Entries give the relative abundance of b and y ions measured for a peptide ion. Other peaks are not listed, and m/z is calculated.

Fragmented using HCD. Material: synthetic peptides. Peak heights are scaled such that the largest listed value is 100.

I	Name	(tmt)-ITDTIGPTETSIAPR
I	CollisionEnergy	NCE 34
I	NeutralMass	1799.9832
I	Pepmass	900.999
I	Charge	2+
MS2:
175.119; 8% y1+
272.172; 17% y2+
343.209; 13% y3+
343.254; 64% b1+
444.302; 19% b2+
543.325; 7% y5+
559.329; 100% b3+
644.373; 44% y6+
660.377; 43% b4+
773.461; 50% b5+
830.482; 32% b6+
971.516; 20% y9+
1028.537; 67% y10+
1141.621; 26% y11+
1157.625; 14% b9+
1242.669; 77% y12+
1345.705; 9% b11+
1357.696; 16% y13+
1458.743; 53% y14+
1529.826; 6% b13+
$$$$

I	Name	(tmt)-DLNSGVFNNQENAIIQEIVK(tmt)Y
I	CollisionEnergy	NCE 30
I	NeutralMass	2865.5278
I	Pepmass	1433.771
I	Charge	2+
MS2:
345.197; 21% b1+
458.281; 11% b2+
539.339; 47% y2+
572.324; 16% b3+
638.407; 34% y3+
659.356; 12% b4+
716.378; 10% b5+
751.492; 20% y4+
815.446; 42% b6+
880.534; 16% y5+
962.514; 18% b7+
1008.593; 32% y6+
1076.557; 14% b8+
1121.677; 35% y7+
1190.600; 12% b9+
1205.134; 4% y19++
1234.761; 14% y8+
1305.798; 9% y9+
1318.659; 12% b10+
1343.234; 100% b20++
1419.841; 17% y10+
1447.702; 15% b11+
1548.883; 8% y11+
1561.744; 7% b12+
1632.781; 6% b13+
1676.942; 7% y12+
1745.866; 12% b14+
1858.950; 10% b15+
1905.028; 4% y14+
$$$$

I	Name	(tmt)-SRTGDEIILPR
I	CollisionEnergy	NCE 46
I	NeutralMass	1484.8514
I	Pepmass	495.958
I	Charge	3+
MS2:
175.119; 52% y1+
237.155; 8% b2++
272.172; 46% y2+
287.679; 2% b3++
316.190; 4% b4++
317.202; 7% b1+
373.703; 100% b5++
385.256; 24% y3+
438.225; 98% b6++
494.767; 21% b7++
498.340; 37% y4+
551.309; 7% b8++
611.424; 17% y5+
631.372; 4% b4+
740.466; 15% y6+
746.399; 19% b5+
855.493; 3% y7+
875.442; 24% b6+
912.515; 6% y8+
988.526; 8% b7+
1013.563; 6% y9+
1101.610; 2% b8+
$$$$

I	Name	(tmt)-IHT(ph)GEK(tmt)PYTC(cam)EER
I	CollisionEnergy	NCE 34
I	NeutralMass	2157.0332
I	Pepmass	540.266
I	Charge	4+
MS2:
175.119; 58% y1+
240.660; 44% b2++
297.121; 7% y4++
304.162; 53% y2+
331.167; 11% b3++
343.254; 78% b1+
359.678; 12% b4++
402.221; 60% b6+++
424.199; 33% b5++
433.204; 17% y3+
434.572; 12% b7+++
477.703; 80% y7++
480.313; 95% b2+
593.235; 49% y4+
602.828; 36% b6++
656.332; 85% y8++
694.282; 71% y5+
720.853; 26% y9++
732.886; 6% b8++
749.364; 53% y10++
857.346; 37% y6+
954.399; 100% y7+
$$$$